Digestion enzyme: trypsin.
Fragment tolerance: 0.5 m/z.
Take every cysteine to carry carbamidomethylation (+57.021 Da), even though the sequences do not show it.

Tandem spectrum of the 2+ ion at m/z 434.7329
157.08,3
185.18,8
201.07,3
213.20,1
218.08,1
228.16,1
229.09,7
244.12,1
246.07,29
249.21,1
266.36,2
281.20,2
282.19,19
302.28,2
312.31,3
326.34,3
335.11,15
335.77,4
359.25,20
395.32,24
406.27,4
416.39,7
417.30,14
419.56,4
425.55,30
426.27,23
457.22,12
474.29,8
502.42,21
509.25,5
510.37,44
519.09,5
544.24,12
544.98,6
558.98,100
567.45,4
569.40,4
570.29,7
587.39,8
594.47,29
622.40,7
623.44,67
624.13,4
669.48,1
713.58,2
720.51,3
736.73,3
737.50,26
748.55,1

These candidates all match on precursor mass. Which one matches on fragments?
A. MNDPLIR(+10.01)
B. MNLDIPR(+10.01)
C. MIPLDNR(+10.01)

B

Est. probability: 0.99
Ions assigned: y1 +R(+10.01) 185.18; y2 +P 282.19; y3 +I 395.32; y4 +D 510.37; y5 +L 623.44; y5(2+) 312.31; y6 +N 737.50; b2 +MN 246.07; b3 +L 359.25; b4 +D 474.29; b5 +I 587.39; y6-NH3 720.51; b2-H2O 228.16; b2-NH3 229.09; b4-NH3 457.22; b5-H2O 569.40; b5-NH3 570.29